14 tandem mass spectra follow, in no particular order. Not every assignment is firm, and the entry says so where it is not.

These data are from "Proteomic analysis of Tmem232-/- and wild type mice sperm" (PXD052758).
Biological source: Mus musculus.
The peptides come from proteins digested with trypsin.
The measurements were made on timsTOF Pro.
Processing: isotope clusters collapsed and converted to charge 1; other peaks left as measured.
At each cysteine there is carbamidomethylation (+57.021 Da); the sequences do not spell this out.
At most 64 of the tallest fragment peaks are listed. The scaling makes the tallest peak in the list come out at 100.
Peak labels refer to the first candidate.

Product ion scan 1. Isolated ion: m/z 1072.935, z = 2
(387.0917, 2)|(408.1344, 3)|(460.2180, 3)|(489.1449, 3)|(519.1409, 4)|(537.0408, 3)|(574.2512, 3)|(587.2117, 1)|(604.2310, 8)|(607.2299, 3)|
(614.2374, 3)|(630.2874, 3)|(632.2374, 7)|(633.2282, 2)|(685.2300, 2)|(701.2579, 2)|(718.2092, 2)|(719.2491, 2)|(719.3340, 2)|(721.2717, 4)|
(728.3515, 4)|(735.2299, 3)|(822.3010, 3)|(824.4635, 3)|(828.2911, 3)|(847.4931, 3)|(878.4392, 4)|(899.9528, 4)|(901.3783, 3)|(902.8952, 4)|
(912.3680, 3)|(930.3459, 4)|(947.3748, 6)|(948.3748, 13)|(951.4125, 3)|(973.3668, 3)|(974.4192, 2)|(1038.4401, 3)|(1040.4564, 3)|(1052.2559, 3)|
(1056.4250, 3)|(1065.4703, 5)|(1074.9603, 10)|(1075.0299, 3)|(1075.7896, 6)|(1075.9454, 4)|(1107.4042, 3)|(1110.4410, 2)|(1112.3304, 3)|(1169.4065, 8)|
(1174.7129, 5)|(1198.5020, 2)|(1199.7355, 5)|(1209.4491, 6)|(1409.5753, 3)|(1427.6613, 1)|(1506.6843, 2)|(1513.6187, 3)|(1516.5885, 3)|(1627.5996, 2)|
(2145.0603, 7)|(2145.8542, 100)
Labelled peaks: 632.2374 (b5), 947.3748 (b8), 930.3459 (b8-NH3), 519.1409 (b4), 1409.5753 (y12-NH3), 1513.6187 (y13), 1107.4042 (b9), 1038.4401 (y9), 630.2874 (y5), 387.0917 (b3-NH3), 701.2579 (b6-H2O), 719.2491 (b6), 1198.5020 (y10)
Peptide call: NECDISEVCTGYSPECPK
Assignment confidence: 0.90

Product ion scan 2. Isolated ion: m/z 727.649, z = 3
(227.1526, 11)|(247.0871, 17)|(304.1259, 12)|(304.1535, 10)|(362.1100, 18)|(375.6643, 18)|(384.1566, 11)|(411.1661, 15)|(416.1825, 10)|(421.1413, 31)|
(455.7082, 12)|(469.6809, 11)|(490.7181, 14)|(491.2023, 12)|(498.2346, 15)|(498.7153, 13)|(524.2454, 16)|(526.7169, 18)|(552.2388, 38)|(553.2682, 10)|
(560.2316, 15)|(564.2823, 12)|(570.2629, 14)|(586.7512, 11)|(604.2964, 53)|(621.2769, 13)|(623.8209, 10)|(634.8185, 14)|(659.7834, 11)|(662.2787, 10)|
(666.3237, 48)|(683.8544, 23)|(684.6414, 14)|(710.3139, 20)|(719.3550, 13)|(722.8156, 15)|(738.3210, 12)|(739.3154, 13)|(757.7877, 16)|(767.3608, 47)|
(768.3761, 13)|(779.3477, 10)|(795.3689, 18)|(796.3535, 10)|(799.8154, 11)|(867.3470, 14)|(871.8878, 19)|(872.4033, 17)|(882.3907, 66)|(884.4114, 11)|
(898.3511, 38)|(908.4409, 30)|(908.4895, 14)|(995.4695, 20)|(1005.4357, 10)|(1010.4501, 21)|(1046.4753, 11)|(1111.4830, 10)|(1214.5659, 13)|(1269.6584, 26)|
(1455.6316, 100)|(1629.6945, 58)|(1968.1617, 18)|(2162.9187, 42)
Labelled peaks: 882.3907 (y7), 1629.6945 (y13), 604.2964 (y5), 767.3608 (y6), 898.3511 (b7), 552.2388 (b5), 421.1413 (b4-H2O), 1010.4501 (y8), 871.8878 (y14^2), 526.7169 (b9-H2O^2), 524.2454 (a5), 738.3210 (b6), 1111.4830 (y9)
Peptide call: EDGHLWCATTQDYGKDER
Assignment confidence: 0.99

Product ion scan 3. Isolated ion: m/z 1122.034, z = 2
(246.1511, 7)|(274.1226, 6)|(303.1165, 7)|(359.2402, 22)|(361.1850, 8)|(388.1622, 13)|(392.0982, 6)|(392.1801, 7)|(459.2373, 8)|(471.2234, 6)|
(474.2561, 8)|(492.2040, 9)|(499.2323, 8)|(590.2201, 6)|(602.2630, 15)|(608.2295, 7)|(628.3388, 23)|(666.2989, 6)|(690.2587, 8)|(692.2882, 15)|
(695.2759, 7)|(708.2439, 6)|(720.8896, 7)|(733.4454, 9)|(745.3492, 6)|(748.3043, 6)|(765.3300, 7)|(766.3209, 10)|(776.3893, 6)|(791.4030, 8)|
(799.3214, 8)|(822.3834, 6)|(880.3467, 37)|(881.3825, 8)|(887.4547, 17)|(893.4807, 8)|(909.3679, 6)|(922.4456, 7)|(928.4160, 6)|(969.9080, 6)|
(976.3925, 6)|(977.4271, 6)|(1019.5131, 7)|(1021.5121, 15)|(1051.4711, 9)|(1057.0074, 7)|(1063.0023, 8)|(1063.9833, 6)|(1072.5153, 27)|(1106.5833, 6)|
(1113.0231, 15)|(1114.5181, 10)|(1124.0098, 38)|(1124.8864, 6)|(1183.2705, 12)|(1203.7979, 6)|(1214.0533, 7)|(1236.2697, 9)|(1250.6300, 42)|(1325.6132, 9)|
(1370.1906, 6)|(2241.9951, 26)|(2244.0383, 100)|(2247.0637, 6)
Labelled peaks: 1250.6300 (y11), 880.3467 (b7), 359.2402 (y3), 602.2630 (b5), 1021.5121 (y8), 1113.0231 (p-H2O^2), 388.1622 (b3), 733.4454 (y6), 893.4807 (y7), 765.3300 (b6), 392.1801 (internal YDI), 748.3043 (b6-NH3), 274.1226 (b2), 976.3925 (b8-NH3)
Peptide call: ICNVDYDIGATQCNFILAR
Assignment confidence: 0.99

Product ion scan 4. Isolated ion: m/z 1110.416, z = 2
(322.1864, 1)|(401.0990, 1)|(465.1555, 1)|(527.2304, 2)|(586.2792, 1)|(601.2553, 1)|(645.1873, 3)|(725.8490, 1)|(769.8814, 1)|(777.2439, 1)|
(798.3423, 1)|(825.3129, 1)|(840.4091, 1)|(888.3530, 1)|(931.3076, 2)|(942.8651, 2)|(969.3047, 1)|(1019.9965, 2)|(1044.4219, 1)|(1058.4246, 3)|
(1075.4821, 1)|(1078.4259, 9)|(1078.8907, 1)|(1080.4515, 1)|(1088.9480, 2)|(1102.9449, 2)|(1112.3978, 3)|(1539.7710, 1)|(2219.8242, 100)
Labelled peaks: 2219.8242 (p), 931.3076 (b9), 1044.4219 (b10), 322.1864 (y2)
Peptide call: SEGECGSSHLETDM(+15.99)CSDFR
Assignment confidence: 0.60

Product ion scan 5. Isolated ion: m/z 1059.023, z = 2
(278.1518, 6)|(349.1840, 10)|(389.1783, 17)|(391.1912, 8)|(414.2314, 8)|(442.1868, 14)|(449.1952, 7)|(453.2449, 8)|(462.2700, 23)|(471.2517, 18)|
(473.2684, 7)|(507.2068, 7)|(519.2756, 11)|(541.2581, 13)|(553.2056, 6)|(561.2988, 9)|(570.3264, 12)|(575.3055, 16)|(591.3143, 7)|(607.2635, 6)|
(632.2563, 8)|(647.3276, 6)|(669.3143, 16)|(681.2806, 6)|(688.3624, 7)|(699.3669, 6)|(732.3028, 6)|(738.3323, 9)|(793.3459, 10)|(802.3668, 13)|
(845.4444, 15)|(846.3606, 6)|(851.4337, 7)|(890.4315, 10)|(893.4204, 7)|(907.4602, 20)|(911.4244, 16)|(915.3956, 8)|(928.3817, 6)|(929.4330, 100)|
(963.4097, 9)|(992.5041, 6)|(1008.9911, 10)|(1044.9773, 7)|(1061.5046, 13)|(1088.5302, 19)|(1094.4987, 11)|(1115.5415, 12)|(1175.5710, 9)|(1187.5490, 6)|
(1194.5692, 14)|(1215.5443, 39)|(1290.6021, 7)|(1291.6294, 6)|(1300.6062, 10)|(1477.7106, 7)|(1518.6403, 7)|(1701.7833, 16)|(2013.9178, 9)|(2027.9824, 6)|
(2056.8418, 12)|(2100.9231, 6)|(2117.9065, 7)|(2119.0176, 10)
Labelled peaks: 1088.5302 (y10), 471.2517 (b5), 575.3055 (y5), 845.4444 (y8), 570.3264 (b6), 453.2449 (b5-H2O), 1290.6021 (y12), 699.3669 (b7)
Peptide call: SAQALVEQMANEGVNAESIR
Assignment confidence: 0.90

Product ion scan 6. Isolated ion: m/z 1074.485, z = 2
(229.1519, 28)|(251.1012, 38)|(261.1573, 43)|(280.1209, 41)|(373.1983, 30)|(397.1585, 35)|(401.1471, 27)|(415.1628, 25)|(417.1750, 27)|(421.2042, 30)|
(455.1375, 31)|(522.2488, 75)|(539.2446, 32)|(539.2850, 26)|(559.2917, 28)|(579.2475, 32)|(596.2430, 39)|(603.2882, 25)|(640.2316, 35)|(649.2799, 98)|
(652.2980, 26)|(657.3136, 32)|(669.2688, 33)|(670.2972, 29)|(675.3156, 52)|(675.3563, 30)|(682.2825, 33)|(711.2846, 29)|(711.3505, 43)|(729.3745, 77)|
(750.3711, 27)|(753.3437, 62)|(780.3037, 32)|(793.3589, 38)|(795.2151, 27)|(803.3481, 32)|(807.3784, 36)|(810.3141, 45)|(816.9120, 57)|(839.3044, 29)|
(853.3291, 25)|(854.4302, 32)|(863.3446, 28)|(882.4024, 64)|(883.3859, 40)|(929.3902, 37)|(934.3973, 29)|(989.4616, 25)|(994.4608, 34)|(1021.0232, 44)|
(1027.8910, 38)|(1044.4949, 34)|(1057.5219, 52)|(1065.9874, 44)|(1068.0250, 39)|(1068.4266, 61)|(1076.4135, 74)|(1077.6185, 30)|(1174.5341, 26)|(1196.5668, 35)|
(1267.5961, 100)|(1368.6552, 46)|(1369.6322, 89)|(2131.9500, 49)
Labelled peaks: 1267.5961 (b12), 649.2799 (b6), 522.2488 (y5), 1368.6552 (y13), 1065.9874 (p-NH3^2), 1196.5668 (y11), 994.4608 (y9), 934.3973 (b9-H2O), 863.3446 (b8-H2O)
Peptide call: GLDYAEMTATTLETESSNSK
Assignment confidence: 0.90

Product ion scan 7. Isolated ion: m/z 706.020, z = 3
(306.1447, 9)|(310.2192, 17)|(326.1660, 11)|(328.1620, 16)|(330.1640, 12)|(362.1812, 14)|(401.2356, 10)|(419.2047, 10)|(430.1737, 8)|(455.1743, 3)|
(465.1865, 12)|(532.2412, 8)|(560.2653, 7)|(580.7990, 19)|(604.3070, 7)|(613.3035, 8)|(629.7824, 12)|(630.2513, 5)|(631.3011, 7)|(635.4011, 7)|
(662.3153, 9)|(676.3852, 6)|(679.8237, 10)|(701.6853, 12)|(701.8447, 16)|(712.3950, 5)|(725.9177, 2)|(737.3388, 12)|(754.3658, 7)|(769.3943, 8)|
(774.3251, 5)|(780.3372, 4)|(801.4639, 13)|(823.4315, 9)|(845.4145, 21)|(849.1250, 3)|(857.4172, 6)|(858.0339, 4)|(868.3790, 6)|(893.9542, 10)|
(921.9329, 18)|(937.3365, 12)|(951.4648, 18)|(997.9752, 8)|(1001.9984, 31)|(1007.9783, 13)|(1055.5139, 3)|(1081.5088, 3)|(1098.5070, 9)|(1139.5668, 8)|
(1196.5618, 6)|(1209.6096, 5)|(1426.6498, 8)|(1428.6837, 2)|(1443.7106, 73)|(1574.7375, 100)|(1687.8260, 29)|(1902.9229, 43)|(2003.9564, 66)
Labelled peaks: 1574.7375 (y13), 1443.7106 (y12), 1001.9984 (y17^2), 1687.8260 (y14), 951.4648 (y16^2), 330.1640 (b3), 893.9542 (y15^2), 613.3035 (y10^2), 1426.6498 (y12-NH3)
Peptide call: ITDVIMAFQAMCRGYLAR
Assignment confidence: 0.90

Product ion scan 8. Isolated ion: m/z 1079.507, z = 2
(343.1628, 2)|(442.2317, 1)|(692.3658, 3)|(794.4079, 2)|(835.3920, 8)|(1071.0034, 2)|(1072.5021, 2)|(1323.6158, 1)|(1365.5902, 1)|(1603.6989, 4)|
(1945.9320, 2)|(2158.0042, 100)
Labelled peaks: 2158.0042 (p), 835.3920 (y7), 1603.6989 (y14), 692.3658 (b6), 343.1628 (b3), 1071.0034 (p-NH3^2), 442.2317 (b4), 1365.5902 (y12), 1323.6158 (b12)
Peptide call: VDQVLHTQTDADPAEEYAR
Assignment confidence: 0.90

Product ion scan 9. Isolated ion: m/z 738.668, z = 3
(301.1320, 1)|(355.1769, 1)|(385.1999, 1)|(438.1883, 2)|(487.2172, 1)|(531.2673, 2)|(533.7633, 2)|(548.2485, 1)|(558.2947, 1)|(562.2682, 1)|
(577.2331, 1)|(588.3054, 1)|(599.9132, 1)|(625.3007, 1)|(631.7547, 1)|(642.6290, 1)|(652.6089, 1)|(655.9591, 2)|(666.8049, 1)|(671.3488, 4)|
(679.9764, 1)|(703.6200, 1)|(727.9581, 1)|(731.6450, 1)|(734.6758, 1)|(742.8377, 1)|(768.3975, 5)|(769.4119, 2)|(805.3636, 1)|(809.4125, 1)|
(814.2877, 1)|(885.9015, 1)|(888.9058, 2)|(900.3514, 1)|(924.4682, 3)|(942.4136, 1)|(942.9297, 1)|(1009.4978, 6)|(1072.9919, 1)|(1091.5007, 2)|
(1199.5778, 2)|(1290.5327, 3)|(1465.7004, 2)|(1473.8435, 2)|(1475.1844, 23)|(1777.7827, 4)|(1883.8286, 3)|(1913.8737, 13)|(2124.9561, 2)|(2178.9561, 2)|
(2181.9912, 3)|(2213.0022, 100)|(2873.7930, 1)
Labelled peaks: 1913.8737 (y16), 1290.5327 (b10), 924.4682 (y8), 438.1883 (b3), 531.2673 (y9^2), 888.9058 (y15^2), 301.1320 (b2), 814.2877 (b6)
Peptide call: YHHCTDEPLHAIYDSVEK
Assignment confidence: 0.90

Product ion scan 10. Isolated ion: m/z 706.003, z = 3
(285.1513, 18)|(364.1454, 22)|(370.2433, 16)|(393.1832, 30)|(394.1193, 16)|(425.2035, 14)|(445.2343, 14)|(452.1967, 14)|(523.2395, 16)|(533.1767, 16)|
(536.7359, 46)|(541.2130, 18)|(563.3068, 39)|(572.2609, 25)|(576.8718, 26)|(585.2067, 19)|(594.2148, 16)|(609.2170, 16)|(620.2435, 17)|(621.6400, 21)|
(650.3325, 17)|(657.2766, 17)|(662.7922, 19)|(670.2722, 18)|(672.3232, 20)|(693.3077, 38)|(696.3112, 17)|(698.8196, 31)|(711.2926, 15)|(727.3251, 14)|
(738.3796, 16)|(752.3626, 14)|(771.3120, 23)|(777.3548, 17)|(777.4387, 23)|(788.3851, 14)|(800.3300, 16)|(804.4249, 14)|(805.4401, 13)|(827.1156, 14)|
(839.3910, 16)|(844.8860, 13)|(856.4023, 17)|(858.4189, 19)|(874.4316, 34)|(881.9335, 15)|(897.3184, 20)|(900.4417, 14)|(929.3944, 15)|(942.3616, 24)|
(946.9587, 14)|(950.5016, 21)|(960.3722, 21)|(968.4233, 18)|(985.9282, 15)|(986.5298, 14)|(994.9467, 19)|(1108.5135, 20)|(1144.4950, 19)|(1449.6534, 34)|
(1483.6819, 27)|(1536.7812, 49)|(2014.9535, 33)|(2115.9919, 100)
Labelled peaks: 2115.9919 (p), 1536.7812 (y14), 536.7359 (b9^2), 563.3068 (y5), 874.4316 (y8), 1449.6534 (b13-NH3), 2014.9535 (y18), 572.2609 (b10^2), 942.3616 (b8-NH3), 672.3232 (y18^3), 777.3548 (b14^2), 650.3325 (y6)
Peptide call: TSEFDHQNLAVSHSLESSK
Assignment confidence: 0.90

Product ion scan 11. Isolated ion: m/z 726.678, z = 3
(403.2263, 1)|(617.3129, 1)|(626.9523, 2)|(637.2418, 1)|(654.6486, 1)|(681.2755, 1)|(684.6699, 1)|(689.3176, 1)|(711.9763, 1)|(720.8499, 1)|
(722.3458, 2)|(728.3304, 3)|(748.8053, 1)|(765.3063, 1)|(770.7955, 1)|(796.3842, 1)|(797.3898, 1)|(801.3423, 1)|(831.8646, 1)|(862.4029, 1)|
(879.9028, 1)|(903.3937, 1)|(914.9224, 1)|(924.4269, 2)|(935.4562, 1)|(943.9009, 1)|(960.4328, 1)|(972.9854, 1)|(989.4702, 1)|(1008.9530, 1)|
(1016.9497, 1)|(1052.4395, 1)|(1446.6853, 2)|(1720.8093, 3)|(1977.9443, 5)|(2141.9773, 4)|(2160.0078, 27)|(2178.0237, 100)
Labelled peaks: 2178.0237 (p), 1977.9443 (y17), 1720.8093 (y15), 879.9028 (b15-NH3^2), 989.4702 (y17^2), 796.3842 (y14^2), 914.9224 (b16-H2O^2), 831.8646 (b14^2), 403.2263 (y4)
Peptide call: EAEKEEERQEFEAGLAANK
Assignment confidence: 0.90

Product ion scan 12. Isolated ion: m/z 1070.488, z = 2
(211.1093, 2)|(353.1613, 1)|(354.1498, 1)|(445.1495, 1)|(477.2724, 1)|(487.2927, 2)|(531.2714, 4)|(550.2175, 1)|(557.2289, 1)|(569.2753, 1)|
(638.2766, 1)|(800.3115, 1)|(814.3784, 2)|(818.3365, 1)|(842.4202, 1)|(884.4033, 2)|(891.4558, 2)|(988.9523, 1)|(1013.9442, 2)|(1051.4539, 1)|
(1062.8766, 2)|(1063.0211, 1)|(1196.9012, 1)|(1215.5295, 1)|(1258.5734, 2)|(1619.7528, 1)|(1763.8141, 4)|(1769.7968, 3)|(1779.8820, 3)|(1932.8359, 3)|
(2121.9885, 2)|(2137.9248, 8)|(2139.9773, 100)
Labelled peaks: 2139.9773 (p), 531.2714 (y4), 1769.7968 (y16), 1013.9442 (y18^2), 1258.5734 (y11), 353.1613 (b3-H2O)
Peptide call: LPCPEGLDPDIEDASPVCR
Assignment confidence: 0.60

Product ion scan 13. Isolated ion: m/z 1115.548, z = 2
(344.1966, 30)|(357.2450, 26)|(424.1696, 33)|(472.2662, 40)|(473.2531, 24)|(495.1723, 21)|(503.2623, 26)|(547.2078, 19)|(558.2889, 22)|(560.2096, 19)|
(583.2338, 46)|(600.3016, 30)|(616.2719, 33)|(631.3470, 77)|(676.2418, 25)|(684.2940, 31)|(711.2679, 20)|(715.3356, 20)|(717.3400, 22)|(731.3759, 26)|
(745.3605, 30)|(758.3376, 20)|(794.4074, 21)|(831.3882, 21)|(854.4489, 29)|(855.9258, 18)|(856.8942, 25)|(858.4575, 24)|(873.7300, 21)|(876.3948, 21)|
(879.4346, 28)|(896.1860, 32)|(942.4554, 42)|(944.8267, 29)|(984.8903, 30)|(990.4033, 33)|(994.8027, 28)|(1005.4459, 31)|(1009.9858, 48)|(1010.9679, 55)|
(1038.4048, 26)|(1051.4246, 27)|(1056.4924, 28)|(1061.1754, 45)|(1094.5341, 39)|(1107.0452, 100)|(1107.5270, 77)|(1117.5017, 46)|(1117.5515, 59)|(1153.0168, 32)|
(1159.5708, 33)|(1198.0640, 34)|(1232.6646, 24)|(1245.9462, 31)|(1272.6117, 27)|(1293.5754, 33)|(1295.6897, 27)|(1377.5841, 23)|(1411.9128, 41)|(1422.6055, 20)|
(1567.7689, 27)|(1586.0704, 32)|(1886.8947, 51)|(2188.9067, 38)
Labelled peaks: 1107.0452 (p-NH3^2), 1886.8947 (y18), 942.4554 (b9), 472.2662 (b4), 1159.5708 (y11), 600.3016 (b5), 745.3605 (y7), 344.1966 (b3), 357.2450 (y3), 858.4575 (y8), 715.3356 (b6)
Peptide call: VIMQQDGGLESDVIDESGIPK
Assignment confidence: 0.90

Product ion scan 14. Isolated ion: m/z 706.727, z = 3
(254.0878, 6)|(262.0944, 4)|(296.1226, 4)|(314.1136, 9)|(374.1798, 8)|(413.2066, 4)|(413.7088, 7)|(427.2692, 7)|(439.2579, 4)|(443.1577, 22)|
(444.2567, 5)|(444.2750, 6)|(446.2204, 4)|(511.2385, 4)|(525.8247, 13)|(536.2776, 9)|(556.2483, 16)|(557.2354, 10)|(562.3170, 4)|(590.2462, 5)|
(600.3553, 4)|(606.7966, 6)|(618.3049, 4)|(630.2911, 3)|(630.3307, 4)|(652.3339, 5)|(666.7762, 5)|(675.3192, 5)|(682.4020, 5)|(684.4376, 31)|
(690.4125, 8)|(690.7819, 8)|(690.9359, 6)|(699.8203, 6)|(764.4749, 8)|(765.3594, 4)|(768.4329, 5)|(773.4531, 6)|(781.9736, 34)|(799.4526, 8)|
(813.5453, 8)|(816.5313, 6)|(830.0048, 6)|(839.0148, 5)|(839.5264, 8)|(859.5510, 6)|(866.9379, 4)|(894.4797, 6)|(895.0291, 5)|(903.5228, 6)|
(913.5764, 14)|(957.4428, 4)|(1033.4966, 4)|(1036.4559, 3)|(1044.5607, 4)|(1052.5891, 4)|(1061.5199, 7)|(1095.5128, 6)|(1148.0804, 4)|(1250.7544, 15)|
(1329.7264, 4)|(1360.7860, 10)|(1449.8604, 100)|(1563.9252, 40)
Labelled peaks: 1449.8604 (y13), 781.9736 (y14^2), 684.4376 (y6), 443.1577 (b4), 556.2483 (b5), 1250.7544 (y11), 913.5764 (y8), 525.8247 (y9^2), 1360.7860 (y12-H2O), 314.1136 (b3), 773.4531 (y14-NH3^2), 830.0048 (y15-NH3^2)
Peptide call: (-17.03)-QAMEILAQLSHTKPILSVR
Assignment confidence: 0.90